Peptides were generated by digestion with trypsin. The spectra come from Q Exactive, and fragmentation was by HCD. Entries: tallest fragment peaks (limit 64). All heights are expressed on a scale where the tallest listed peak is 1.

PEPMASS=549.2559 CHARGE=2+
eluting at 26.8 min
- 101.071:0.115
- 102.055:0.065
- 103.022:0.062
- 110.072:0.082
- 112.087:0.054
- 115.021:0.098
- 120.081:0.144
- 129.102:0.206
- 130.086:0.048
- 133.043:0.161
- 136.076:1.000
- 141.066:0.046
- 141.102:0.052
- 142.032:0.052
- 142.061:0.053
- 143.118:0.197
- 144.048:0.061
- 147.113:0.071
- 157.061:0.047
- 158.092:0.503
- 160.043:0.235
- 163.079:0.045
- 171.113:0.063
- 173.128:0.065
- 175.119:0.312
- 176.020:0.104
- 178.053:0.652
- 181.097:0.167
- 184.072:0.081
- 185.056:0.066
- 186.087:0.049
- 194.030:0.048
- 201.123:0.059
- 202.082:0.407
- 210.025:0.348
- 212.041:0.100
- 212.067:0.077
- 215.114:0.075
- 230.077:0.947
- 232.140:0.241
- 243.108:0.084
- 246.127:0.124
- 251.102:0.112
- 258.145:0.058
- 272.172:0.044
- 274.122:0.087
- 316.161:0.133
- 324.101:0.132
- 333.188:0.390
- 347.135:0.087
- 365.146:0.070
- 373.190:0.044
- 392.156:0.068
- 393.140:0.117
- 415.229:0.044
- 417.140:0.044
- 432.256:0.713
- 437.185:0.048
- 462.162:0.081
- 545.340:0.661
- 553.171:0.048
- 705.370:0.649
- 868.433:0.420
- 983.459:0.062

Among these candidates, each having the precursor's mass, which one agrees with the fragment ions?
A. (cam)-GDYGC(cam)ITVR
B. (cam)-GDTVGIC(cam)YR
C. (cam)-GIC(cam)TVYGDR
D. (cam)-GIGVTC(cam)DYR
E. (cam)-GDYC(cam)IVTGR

Answer: E
Matched ions (b and y): 6 for A, 4 for B, 2 for C, 2 for D and 11 for E.

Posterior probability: 90%
Explained peaks: 175.12 [y1] | 232.14 [y2] | 333.19 [y3] | 432.26 [y4] | 545.34 [y5] | 705.37 [y6] | 868.43 [y7] | 983.46 [y8] | 230.08 [b2] | 393.14 [b3] | 553.17 [b4] | 158.09 [y1-NH3] | 215.11 [y2-NH3] | 316.16 [y3-NH3] | 415.23 [y4-NH3] | 212.07 [b2-H2O] | 202.08 [a2] | 365.15 [a3] | 173.13 [int(VT-CO)] | 201.12 [int(VT)] | 246.13 [int(C(cam)I-CO)] | 258.15 [int(VTG)] | 274.12 [int(C(cam)I)] | 324.10 [int(YC(cam))] | 373.19 [int(C(cam)IV)] | 437.19 [int(YC(cam)I)] | 112.09 [imm(R-NH3)] | 133.04 [imm(C(cam))] | 136.08 [imm(Y)]